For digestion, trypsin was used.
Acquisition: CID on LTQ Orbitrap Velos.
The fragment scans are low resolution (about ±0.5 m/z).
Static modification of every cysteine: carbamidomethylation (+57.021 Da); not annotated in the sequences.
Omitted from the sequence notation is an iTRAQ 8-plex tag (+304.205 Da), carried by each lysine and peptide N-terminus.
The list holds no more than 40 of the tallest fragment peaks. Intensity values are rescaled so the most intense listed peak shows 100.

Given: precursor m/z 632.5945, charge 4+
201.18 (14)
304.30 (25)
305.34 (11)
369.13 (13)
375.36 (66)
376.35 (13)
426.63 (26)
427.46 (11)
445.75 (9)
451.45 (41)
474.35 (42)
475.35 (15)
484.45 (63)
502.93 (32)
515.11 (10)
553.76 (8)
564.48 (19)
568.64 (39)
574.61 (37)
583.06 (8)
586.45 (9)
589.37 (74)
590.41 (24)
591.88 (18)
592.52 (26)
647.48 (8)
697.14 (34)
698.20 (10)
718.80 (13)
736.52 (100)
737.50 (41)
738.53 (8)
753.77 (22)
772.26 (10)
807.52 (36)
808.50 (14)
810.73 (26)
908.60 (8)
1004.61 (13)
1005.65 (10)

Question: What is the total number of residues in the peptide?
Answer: The peptide has 17 residues.

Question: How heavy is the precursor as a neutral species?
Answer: The calculation (m/z − 1.00728) × 4 returns 2526.349 Da.

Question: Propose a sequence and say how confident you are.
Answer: KDDPLTNLNTAFDVAER - 0.99

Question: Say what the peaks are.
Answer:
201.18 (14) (n/a)
304.30 (25) (y2)
305.34 (11) (n/a)
369.13 (13) (n/a)
375.36 (66) (y3)
376.35 (13) (y3 13C)
426.63 (26) (n/a)
427.46 (11) (n/a)
445.75 (9) (n/a)
451.45 (41) (n/a)
474.35 (42) (y4)
475.35 (15) (y4 13C)
484.45 (63) (b3²⁺)
502.93 (32) (n/a)
515.11 (10) (n/a)
553.76 (8) (n/a)
564.48 (19) (n/a)
568.64 (39) (y10²⁺)
574.61 (37) (n/a)
583.06 (8) (n/a)
586.45 (9) (n/a)
589.37 (74) (y5)
590.41 (24) (y5 13C)
591.88 (18) (n/a)
592.52 (26) (n/a)
647.48 (8) (n/a)
697.14 (34) (b7²⁺)
698.20 (10) (n/a)
718.80 (13) (n/a)
736.52 (100) (y6)
737.50 (41) (y6 13C)
738.53 (8) (n/a)
753.77 (22) (b8²⁺)
772.26 (10) (n/a)
807.52 (36) (y7)
808.50 (14) (y7 13C)
810.73 (26) (b9²⁺)
908.60 (8) (y8)
1004.61 (13) (y9-H2O)
1005.65 (10) (y9-H2O 13C)

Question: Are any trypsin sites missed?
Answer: 1, located after K1.

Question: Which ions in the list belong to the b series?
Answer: b3, b7, b8 and b9.

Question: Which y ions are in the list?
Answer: y2, y3, y4, y5, y6, y7, y8 and y10.

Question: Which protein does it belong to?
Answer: Alpha-actinin-1 (Actn1, Q9Z1P2, Rattus norvegicus), residues 198 to 214 (shared; other genes: 1).